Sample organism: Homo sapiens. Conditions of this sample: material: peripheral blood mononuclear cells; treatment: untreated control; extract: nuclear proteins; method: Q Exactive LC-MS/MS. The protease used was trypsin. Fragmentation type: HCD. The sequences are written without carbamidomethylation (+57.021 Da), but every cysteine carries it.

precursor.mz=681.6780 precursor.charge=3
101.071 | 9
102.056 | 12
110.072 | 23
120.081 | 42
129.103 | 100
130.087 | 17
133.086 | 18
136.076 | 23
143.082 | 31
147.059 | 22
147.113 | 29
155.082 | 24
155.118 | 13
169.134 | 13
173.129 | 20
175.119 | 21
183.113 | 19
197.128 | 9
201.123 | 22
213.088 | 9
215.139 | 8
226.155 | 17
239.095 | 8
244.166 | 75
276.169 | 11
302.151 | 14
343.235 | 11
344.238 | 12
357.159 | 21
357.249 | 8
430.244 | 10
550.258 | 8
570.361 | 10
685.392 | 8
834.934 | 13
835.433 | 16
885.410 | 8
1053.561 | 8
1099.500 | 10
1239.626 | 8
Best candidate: [+43.0058]-ISMPGFKGEGPDVDVNLPK
Estimated probability: 90%
Molecular formula: C90H143N23O29S
Monoisotopic mass: 2042.0143 Da
Mass error: -1.0 ppm
Matched intensity: 60%
Taxon: Homo sapiens
Stretches of unproven order: I1-M3, P4-K7, G8-E9, G10-V13, V15-N16
What each peak is: Imm-E (102.06), Imm-F (120.08), a1 (129.10), y1-NH3 (130.09), y1 (147.11), int PG (155.08), int PD (213.09), y2-H2O (226.16), y2 (244.17), int FK (276.17), int PGF (302.15), b3-H2O (357.16), y3 (357.25), int PGFK (430.24), y5 (570.36), y6 (685.39), y16 2+ (834.93), y16 2+ isotope (835.43), y10 (1053.56), y12 (1239.63)